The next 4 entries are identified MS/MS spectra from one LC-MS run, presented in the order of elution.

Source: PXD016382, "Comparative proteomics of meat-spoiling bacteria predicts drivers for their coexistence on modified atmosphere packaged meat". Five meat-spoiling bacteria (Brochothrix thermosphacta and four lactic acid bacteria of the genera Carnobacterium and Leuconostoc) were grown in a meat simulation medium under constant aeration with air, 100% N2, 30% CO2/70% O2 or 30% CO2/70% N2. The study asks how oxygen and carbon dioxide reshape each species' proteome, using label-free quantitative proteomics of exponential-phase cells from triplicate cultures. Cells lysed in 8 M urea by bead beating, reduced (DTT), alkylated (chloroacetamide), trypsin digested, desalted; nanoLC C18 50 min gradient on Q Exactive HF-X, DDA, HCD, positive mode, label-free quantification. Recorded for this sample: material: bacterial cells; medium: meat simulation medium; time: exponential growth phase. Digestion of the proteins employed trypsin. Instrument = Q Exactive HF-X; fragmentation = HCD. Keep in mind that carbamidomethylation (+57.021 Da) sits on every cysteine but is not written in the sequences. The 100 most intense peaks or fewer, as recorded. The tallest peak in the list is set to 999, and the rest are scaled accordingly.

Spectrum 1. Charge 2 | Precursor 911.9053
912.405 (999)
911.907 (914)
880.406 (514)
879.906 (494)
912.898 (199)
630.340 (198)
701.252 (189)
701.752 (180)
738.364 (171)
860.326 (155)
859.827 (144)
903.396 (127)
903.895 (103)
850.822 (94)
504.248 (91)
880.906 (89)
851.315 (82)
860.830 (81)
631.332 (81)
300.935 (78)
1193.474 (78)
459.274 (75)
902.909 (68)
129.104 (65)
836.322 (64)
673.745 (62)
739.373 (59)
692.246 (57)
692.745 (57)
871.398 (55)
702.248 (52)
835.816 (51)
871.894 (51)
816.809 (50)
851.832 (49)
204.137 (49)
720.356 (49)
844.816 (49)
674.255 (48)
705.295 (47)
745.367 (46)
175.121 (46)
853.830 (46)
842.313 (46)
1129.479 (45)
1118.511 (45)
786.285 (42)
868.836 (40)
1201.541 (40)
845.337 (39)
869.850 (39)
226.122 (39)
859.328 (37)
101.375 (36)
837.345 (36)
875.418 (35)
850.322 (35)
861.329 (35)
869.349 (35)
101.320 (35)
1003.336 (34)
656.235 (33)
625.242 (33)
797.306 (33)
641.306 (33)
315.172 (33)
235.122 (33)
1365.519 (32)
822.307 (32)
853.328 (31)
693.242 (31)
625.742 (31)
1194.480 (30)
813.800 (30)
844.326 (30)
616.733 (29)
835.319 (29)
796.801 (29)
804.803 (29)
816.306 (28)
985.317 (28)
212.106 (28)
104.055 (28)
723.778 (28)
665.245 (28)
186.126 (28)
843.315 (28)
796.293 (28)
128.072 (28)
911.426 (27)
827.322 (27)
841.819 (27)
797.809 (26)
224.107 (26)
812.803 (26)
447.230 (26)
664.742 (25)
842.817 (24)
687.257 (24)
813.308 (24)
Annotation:
- 175.12: y1
- 459.27: y4
- 630.34: y6
- 745.37: y7
- 1118.51: y10
- 186.13: b2
- 315.17: b3
- 705.30: b6
- 1193.47: b10
- 1129.48: b10-CH4SO
- 674.26: b12-NH3²⁺
- 879.91: parent-CH4SO²⁺
- 902.91: parent-H2O²⁺
- 903.40: parent-NH3²⁺
- 911.91: parent²⁺
- 104.06: imm M
- 880.41: parent-CH4SO²⁺+i
- 880.91: parent-CH4SO²⁺+2i
- 903.90: parent-NH3²⁺+i
- 912.41: parent²⁺+i
- 912.90: parent²⁺+2i
- 1194.48: b10+i
Rank 1: KGEM[Oxidation]QDMQNN[Deamidated]GNGQVR (95%)
Precursor mass error: +12.4 ppm

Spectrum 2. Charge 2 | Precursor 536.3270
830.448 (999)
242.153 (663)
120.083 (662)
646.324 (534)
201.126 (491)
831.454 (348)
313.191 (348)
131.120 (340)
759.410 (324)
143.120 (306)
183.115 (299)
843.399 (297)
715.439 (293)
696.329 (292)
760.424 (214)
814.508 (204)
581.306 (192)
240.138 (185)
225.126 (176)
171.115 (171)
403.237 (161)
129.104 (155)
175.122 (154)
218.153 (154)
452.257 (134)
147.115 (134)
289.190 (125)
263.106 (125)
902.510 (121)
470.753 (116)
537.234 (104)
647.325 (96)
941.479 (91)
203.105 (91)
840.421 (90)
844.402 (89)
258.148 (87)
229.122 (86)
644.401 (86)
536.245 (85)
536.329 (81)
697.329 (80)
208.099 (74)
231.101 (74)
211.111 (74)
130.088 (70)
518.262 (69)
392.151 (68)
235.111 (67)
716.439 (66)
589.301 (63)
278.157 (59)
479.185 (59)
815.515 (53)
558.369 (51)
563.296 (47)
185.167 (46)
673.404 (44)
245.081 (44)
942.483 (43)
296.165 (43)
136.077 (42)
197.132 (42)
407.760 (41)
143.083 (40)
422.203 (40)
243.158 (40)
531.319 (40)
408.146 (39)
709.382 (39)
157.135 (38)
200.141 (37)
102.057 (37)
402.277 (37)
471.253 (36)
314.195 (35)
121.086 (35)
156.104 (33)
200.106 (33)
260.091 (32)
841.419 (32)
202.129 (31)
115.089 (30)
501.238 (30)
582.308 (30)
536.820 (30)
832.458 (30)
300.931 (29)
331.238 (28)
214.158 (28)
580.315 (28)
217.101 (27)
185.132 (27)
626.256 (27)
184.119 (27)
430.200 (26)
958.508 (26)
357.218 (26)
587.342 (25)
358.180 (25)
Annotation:
- 147.12: y1
- 278.16: y2
- 531.32: y4
- 644.40: y5
- 715.44: y6
- 814.51: y7
- 407.76: y7²⁺
- 258.15: b3
- 357.22: b4
- 129.10: y1-H2O
- 130.09: y1-NH3
- 240.14: b3-H2O
- 536.33: parent²⁺
- 716.44: y6+i
- 815.52: y7+i
Rank 1: GSIVAIRPMK (90%)
Precursor mass error: +11.6 ppm

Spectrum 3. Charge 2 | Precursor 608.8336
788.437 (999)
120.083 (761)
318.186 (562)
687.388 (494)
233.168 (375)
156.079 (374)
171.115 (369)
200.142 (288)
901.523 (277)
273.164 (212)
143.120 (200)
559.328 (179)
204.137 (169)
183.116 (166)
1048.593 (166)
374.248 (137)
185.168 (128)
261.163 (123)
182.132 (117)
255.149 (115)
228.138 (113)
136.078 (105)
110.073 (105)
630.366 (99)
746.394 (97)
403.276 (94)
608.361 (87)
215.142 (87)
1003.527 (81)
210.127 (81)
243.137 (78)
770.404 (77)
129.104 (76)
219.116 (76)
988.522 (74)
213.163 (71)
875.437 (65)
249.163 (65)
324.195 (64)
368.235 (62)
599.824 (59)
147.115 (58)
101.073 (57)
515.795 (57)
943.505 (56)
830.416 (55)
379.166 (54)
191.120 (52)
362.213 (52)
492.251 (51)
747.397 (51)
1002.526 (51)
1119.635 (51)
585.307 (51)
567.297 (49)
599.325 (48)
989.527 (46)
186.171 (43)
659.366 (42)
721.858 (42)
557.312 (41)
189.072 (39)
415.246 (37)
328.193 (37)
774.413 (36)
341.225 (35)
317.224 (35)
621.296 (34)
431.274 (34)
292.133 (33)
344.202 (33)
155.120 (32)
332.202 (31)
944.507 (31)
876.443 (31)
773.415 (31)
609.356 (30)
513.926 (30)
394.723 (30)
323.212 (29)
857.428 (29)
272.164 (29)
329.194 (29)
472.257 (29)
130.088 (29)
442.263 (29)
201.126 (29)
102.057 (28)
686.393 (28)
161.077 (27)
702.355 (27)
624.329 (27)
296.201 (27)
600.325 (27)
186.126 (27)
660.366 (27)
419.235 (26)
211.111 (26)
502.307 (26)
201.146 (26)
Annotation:
- 156.08: y1
- 255.15: y2
- 368.24: y3
- 659.37: y5
- 746.39: y6
- 875.44: y7
- 988.52: y8
- 228.14: b2
- 341.23: b3
- 857.43: y7-H2O
- 210.13: b2-H2O
- 211.11: b2-NH3
- 323.21: b3-H2O
- 324.20: b3-NH3
- 702.36: b6-H2O
- 830.42: b7-H2O
- 943.51: b8-H2O
- 101.07: a1
- 200.14: a2
- 599.33: parent-H2O²⁺
- 102.06: imm E
- 110.07: imm H
- 136.08: imm Y
- 201.15: a2+i
- 599.82: parent-H2O²⁺+i
- 600.33: parent-H2O²⁺+2i
- 660.37: y5+i
- 747.40: y6+i
- 876.44: y7+i
- 944.51: b8-H2O+i
- 989.53: y8+i
Rank 1: QVLESYQLVH picked at isotope +1 (99%)

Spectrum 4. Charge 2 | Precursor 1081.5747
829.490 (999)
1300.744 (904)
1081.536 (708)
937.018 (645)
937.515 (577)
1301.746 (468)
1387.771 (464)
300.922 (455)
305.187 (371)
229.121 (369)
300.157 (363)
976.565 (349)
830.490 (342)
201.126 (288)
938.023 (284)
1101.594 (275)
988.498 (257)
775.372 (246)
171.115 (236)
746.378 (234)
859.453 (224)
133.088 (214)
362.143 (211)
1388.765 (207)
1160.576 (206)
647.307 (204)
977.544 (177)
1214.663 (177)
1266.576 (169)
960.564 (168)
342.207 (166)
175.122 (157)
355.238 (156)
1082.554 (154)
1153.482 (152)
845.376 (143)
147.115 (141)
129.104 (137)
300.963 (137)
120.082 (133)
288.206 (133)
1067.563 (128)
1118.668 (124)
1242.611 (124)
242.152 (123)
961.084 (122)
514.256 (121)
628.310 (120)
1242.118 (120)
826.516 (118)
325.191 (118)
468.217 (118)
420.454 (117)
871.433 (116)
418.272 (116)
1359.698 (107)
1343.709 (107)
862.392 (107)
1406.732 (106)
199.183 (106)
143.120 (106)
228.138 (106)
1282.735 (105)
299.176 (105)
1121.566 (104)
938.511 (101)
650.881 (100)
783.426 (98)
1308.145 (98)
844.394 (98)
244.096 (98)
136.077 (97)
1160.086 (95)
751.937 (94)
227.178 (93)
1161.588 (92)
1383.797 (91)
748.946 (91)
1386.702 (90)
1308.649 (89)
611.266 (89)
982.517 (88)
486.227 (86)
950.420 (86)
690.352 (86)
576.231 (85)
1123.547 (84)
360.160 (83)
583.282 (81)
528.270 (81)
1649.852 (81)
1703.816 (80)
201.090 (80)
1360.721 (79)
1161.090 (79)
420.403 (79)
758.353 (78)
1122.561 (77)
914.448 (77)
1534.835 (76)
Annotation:
- 147.12: y1
- 305.19: y3
- 418.27: y4
- 829.49: y8
- 976.57: y9
- 1300.74: y12
- 650.88: y12²⁺
- 1387.77: y13
- 1534.84: y14
- 229.12: b2
- 342.21: b3
- 514.26: b5
- 628.31: b6
- 775.37: b7
- 129.10: y1-H2O
- 1282.74: y12-H2O
- 611.27: b6-NH3
- 758.35: b7-NH3
- 844.39: b8-H2O
- 845.38: b8-NH3
- 201.13: a2
- 325.19: int(PNL)
- 120.08: imm F
- 830.49: y8+i
- 1301.75: y12+i
- 1388.77: y13+i
Rank 1: DLLN[Deamidated]GNFSPNLFPNSLISAK (95%)
Precursor mass error: +13.6 ppm